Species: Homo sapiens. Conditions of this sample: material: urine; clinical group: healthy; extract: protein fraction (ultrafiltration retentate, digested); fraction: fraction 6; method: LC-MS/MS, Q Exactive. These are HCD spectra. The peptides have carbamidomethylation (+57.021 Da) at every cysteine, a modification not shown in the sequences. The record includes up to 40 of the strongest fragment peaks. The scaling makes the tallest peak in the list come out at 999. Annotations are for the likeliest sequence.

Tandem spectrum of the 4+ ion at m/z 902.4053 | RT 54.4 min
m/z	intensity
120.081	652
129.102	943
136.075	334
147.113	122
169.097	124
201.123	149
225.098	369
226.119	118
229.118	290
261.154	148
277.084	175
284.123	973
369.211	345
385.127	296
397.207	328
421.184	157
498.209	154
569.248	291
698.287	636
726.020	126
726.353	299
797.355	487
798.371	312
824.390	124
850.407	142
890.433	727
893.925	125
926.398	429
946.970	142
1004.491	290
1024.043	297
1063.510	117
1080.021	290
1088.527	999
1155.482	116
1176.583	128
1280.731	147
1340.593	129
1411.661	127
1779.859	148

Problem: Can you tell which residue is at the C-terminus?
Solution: It is asparagine (N).

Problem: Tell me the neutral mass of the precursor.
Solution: 3605.592 Da, which is the difference m/z − 1.00728 multiplied by 4.

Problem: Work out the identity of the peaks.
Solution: 261.154 y2, 421.184 y3, 850.407 y7, 1340.593 y11, 1411.661 y12, 1779.859 y16, 890.433 y16(2+), 946.970 y17(2+), 1004.491 y18(2+), 1088.527 y20(2+), 726.020 y20(3+), 225.098 b2, 385.127 b3, 498.209 b4, 569.248 b5, 698.287 b6, 797.355 b7, 926.398 b8, 1155.482 b10, 1080.021 y20-NH3(2+), 169.097 internal PA, 201.123 internal SL, 229.118 internal EV, 277.084 internal EM[+15.9949], 284.123 internal PAD, 369.211 internal PSLA, 397.207 internal PADL, 120.081 Imm-F, 726.353 y20(3+)+i

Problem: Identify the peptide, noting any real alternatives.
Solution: SHCIAEVENDEM[+15.9949]PADLPSLAADFVESKDVCKN
Conf.: confident, 99%

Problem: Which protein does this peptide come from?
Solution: Albumin (ALB, P02768), residues 311 to 342.

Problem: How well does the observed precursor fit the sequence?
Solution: Since the calculated m/z is 902.4063, the error works out to -1.1 ppm.

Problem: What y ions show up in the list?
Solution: y2, y3, y7, y11, y12, y16, y17, y18 and y20.